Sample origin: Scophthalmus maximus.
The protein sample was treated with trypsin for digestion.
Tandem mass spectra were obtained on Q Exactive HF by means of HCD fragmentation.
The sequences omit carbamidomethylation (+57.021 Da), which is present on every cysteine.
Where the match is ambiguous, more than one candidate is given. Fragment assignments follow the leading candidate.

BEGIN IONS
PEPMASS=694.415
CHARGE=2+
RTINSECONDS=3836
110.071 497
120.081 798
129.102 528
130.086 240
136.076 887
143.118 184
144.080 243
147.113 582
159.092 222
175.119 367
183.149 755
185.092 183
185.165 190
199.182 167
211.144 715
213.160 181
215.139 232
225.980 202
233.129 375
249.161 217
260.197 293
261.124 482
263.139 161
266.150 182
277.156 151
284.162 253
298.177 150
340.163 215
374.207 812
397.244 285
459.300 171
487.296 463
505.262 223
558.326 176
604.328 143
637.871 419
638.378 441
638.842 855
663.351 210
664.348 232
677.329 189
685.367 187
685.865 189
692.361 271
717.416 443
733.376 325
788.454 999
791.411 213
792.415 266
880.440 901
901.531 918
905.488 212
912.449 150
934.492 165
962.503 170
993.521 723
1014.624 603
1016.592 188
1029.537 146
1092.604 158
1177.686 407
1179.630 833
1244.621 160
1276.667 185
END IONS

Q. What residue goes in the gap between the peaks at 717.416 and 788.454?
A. The separation is 71.038, consistent with alanine (A) at residue mass 71.037.

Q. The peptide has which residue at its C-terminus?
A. Lysine [K].

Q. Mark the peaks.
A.
129.102,y1-18
130.086,y1-17
136.076,imm(Y)
147.113,y1
183.149,a2
211.144,b2
260.197,y2
374.207,b3
459.300,a4
487.296,b4
558.326,int. PYLLA
637.871,y12^2
638.378,y12^2 M+1
717.416,y7
788.454,y8
901.531,y9
1014.624,y10
1177.686,y11

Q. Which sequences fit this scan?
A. LPYLLAGDSVVLK
Confidence: very strong
Other candidates: none close
Likely interfering peptide: LPSVLFEVADATK [z=2] - b3 298.177, b4 397.244, y5 505.262, y6 604.328, y7 733.376, y8 880.440, y9 993.521, y11 1179.630